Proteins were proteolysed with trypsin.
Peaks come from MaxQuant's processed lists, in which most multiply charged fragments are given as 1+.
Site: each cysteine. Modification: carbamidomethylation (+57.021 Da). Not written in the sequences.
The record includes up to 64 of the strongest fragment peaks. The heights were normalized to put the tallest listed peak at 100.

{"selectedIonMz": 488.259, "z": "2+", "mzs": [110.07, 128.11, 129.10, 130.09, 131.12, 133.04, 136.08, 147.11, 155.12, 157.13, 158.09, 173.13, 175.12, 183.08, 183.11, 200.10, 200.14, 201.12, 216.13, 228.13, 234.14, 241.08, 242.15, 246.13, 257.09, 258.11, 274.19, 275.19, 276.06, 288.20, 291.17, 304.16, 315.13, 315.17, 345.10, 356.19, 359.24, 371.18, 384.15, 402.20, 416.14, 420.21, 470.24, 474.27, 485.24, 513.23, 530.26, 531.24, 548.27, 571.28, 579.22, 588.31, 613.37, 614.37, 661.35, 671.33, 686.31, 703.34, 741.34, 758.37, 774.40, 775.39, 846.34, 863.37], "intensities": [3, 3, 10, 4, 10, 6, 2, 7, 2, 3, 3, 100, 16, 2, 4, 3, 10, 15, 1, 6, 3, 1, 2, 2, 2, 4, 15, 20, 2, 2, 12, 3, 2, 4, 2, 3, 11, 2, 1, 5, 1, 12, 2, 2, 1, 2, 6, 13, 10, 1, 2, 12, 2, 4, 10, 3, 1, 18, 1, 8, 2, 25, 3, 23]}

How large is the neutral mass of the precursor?
The calculation (m/z − 1.00728) × 2 returns 974.503 Da.

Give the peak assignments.
129.10 -> y1-H2O; 130.09 -> y1-NH3; 147.11 -> y1; 173.13 -> a2; 183.11 -> b2-H2O; 200.14 -> internal-LN-CO; 201.12 -> b2; 216.13 -> y2-H2O; 228.13 -> internal-LN; 234.14 -> y2; 242.15 -> internal-IQ; 258.11 -> internal-QE; 291.17 -> y3; 315.13 -> internal-QEG; 315.17 -> b3; 356.19 -> internal-NIQ; 402.20 -> y4-H2O; 420.21 -> y4; 485.24 -> internal-NIQE; 530.26 -> y5-H2O; 531.24 -> y5-NH3; 548.27 -> y5; 661.35 -> y6; 758.37 -> y7-NH3; 775.39 -> y7

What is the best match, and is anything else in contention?
SLNIQEGSK
Confidence: 0.99
Also possible: -

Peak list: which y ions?
y1, y2, y3, y4, y5, y6 and y7.